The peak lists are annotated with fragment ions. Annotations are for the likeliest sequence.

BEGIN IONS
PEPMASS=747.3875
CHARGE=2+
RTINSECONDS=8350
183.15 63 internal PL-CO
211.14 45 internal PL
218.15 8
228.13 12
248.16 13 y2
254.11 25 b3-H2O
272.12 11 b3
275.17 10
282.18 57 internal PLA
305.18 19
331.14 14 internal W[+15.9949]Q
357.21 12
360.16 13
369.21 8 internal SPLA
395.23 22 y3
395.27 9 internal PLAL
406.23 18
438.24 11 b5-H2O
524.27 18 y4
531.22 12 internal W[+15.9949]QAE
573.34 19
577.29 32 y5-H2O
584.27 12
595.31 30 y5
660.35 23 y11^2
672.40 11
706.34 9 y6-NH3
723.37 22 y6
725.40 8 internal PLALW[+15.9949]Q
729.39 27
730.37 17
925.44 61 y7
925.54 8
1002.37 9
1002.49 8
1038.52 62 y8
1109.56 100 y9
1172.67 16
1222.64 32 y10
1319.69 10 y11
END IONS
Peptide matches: {"SSPLALW[+15.9949]QAEFTK": "90%"}
Elemental formula: C69H104N16O21
Calculated monoisotopic mass: 1492.7562 Da
Matched intensity: 76%
Bonds covered: 10 of 12
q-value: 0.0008
Protein match: Porphobilinogen deaminase (hemC, Q8KCJ4)
Position in protein: 11-23
Protein's organism: Chlorobaculum tepidum
Observed mass: 1492.760 Da
Order taken from the database: T12-K13

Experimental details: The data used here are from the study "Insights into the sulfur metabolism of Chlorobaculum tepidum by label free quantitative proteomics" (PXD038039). Sample source (organism): Chlorobaculum tepidum TLS. Recorded for this sample: material: whole cell lysate; time: 20 hours post incubation. Cleaved with trypsin. Fragmentation was done with HCD.